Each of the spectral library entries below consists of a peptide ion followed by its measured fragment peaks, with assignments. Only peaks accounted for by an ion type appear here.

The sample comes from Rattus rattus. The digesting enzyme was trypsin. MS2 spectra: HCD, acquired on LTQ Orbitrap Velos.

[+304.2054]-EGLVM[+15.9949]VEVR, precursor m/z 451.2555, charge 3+
(102.055 4) (Imm-E)
(112.087 2) (Imm-R-NH3)
(158.093 13) (y1-NH3)
(175.119 31) (y1)
(201.124 7) (int. VE-CO)
(211.108 3) (int. VE-H2O)
(219.117 4) (int. VM[+15.9949]-CO)
(229.118 8) (int. VE)
(247.112 5) (int. VM[+15.9949])
(257.161 12) (y2-NH3)
(274.188 54) (y2)
(305.210 5) (tag ion)
(385.219 3) (y3-H2O)
(386.204 3) (y3-NH3)
(403.230 14) (y3)
(406.257 3) (a1)
(434.253 36) (b1)
(463.279 4) (a2)
(473.265 3) (b2-H2O)
(485.272 2) (y4-NH3)
(491.274 100) (b2)
(502.299 25) (y4)
(576.363 32) (a3)
(585.337 51) (y5-CH4SO)
(604.358 40) (b3)
(649.335 14) (y5)
(675.433 2) (a4)
(684.404 16) (y6-CH4SO)
(703.427 10) (b4)
(748.409 2) (y6)
(850.461 2) (b5)
Match confidence: almost certain, 99%

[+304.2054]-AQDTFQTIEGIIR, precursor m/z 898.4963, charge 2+
(101.071 30) (Imm-Q)
(112.087 10) (Imm-R-NH3)
(158.092 34) (y1-NH3)
(175.119 100) (y1)
(271.177 34) (y2-NH3)
(288.204 11) (y2)
(300.156 30) (int. IEG)
(305.209 10) (tag ion)
(359.172 17) (int. TFQ-H2O)
(376.247 52) (b1)
(377.181 14) (int. TFQ)
(458.308 42) (y4)
(504.306 15) (b2)
(619.333 27) (b3)
Match confidence: almost certain, 99%

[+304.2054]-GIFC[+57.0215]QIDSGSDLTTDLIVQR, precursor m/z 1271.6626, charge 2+
(133.043 4) (Imm-C(cam))
(158.092 4) (y1-NH3)
(175.119 25) (y1)
(199.181 3) (int. LI-CO)
(227.176 5) (int. LI)
(228.134 6) (int. VQ)
(286.152 10) (y2-NH3)
(289.096 7) (int. C[+57.0215]Q)
(300.120 2) (int. TTD-H2O)
(303.177 7) (y2)
(305.210 5) (tag ion)
(308.107 4) (int. FC[+57.0215])
(318.130 3) (int. TTD)
(330.166 4) (int. DLT)
(347.120 3) (int. DSGS)
(362.231 100) (b1)
(385.220 5) (y3-NH3)
(402.245 8) (y3)
(431.213 4) (int. DLTT)
(447.320 30) (a2)
(475.316 29) (b2)
(515.331 4) (y4)
(594.391 6) (a3)
(622.384 11) (b3)
(628.415 32) (y5)
(754.420 5) (a4)
(782.417 4) (b4)
(910.471 7) (b5)
(1058.625 5) (y9)
Match confidence: almost certain, 99%

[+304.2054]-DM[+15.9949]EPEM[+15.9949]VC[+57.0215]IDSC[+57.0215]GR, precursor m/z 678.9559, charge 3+
(133.043 19) (Imm-C(cam))
(158.092 7) (y1-NH3)
(175.119 26) (y1)
(199.108 10) (int. EP-CO)
(227.103 29) (int. EP)
(232.141 7) (y2)
(260.106 6) (int. VC[+57.0215])
(277.085 7) (int. M[+15.9949]E)
(305.210 6) (tag ion)
(356.127 7) (int. M[+15.9949]EP-H2O)
(374.138 46) (int. M[+15.9949]EP)
(389.152 7) (int. C[+57.0215]ID)
(392.173 7) (y3)
(420.236 50) (b1)
(421.245 5) (b1 13C)
(461.193 6) (y4-H2O)
(479.203 71) (y4)
(503.273 15) (b2-CH4SO)
(567.270 26) (b2)
(594.230 73) (y5)
(632.317 37) (b3-CH4SO)
(668.320 16) (a3)
(696.314 100) (b3)
(707.314 54) (y6)
(850.323 9) (y7-NH3)
(858.414 12) (b5-CH4SO)
(867.345 86) (y7)
(922.410 39) (b5)
(966.412 33) (y8)
(1005.448 12) (b6-CH4SO)
(1049.449 9) (y9-CH4SO)
(1069.445 13) (b6)
(1168.514 5) (b7)
Match confidence: almost certain, 99%

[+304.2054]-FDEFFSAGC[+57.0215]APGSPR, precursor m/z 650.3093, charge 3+
(102.055 9) (Imm-E)
(131.082 10) (int. SA-CO)
(133.043 17) (Imm-C(cam))
(155.081 10) (int. PG)
(158.092 8) (y1-NH3)
(159.076 10) (int. SA)
(175.119 20) (y1)
(217.097 14) (int. FS-H2O)
(218.060 8) (int. GC[+57.0215])
(235.108 6) (int. FS)
(242.114 13) (int. PGS)
(245.076 6) (int. DE)
(255.145 35) (y2-NH3)
(257.143 15) (y5++)
(272.172 21) (y2)
(289.097 9) (int. AGC[+57.0215])
(305.208 9) (tag ion)
(341.193 7) (y3-H2O)
(359.205 6) (y3)
(364.166 6) (y7-NH3++)
(416.225 21) (y4)
(424.284 8) (a1)
(452.277 33) (b1)
(495.268 9) (y5-H2O)
(496.250 12) (y5-NH3)
(513.278 80) (y5)
(566.307 6) (y6-H2O)
(567.304 98) (b2)
(584.315 23) (y6)
(668.353 21) (a3)
(696.347 100) (b3)
(744.345 13) (y7)
(801.367 32) (y8)
(815.420 24) (a4)
(843.416 43) (b4)
(872.407 11) (y9)
(959.437 14) (y10)
(962.490 6) (a5)
(990.492 7) (b5)
(1059.505 11) (b6-H2O)
Match confidence: almost certain, 99%